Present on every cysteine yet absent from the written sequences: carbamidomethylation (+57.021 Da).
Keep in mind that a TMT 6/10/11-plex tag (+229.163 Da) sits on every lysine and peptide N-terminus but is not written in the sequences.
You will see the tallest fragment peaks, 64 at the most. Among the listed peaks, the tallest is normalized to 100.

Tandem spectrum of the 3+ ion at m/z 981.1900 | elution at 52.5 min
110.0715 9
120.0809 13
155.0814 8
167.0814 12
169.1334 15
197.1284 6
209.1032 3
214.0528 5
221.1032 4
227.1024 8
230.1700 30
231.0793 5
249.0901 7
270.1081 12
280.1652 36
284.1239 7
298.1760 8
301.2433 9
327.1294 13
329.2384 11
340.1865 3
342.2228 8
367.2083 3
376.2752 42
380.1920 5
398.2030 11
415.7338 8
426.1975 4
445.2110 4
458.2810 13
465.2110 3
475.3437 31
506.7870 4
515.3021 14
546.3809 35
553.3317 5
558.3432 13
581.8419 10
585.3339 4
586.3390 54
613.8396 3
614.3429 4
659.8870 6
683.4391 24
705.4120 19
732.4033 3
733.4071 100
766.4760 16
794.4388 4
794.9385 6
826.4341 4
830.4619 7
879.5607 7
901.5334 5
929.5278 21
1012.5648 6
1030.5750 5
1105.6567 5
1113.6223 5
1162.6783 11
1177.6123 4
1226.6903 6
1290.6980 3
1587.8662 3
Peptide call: VEGAFPVTM[Oxidation]LPGDGVGPELM[Oxidation]HAVK, probability 98%
PTMs: oxidation on M9 and oxidation on M20; Elemental formula: C126[13C]8H215N29[15N]2O38S2; Calculated monoisotopic mass: 2940.5495 Da; Share of listed intensity explained: 91%; Backbone bonds with an ion: 16 of 23; Source protein: Isocitrate dehydrogenase [NAD] subunit, mitochondrial (Idh3b, Q91VA7); Protein positions: 44-67; Organism: Mus musculus; Precursor neutral mass: 2940.548 Da; Residues whose order the peaks leave open: P11-V15, P17-M20
Annotated peaks: 110.0715: H immonium, 120.0809: F immonium, 155.0814: internal-PG, 169.1334: internal-PV-CO, 197.1284: internal-PV, 209.1032: internal-HA, 227.1024: internal-PE, 230.1700: whole tag, 231.0793: internal-TM[Oxidation]-H2O, 249.0901: internal-TM[Oxidation], 270.1081: internal-PGD, 280.1652: internal-PVT-H2O, 284.1239: internal-GPE, 298.1760: internal-PVT, 301.2433: a1, 327.1294: internal-PGDG, 329.2384: b1, 340.1865: internal-PEL, 342.2228: y4++, 376.2752: y1, 426.1975: internal-PGDGV, 445.2110: internal-PVTM[Oxidation], 458.2810: b2, 475.3437: y2, 515.3021: b3, 546.3809: y3, 553.3317: y8-CH4SO++, 558.3432: a4, 581.8419: y9-CH4SO++, 585.3339: y8++, 586.3390: b4, 613.8396: y9++, 614.3429: y9++ iso1, 683.4391: y4, 705.4120: a5, 733.4071: b5, 766.4760: y5-CH4SO, 794.4388: y14-CH4SO++, 794.9385: y14-CH4SO++ iso1, 826.4341: y14++, 830.4619: b6, 879.5607: y6-CH4SO, 901.5334: a7, 929.5278: b7, 1012.5648: b8-H2O, 1030.5750: b8, 1105.6567: y8-CH4SO, 1162.6783: y9-CH4SO, 1177.6123: b9, 1226.6903: b10-CH4SO, 1290.6980: b10, 1587.8662: y14-CH4SO

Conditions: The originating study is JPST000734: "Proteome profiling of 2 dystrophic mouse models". The sample is from Mus musculus. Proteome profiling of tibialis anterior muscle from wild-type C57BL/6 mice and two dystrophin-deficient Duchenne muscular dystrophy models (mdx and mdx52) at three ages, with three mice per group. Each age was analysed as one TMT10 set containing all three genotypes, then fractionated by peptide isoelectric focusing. Sample conditions: strain: C57BL/6 background; material: tibialis anterior muscle; health: mixed: healthy and Duchenne muscular dystrophy models; multiplexed genotypes: wild type, mdx, mdx52 (3 mice each); fraction: IEF fraction 50. The proteins were cleaved with trypsin. The fragmentation method was HCD, and the measurements were made on Q Exactive.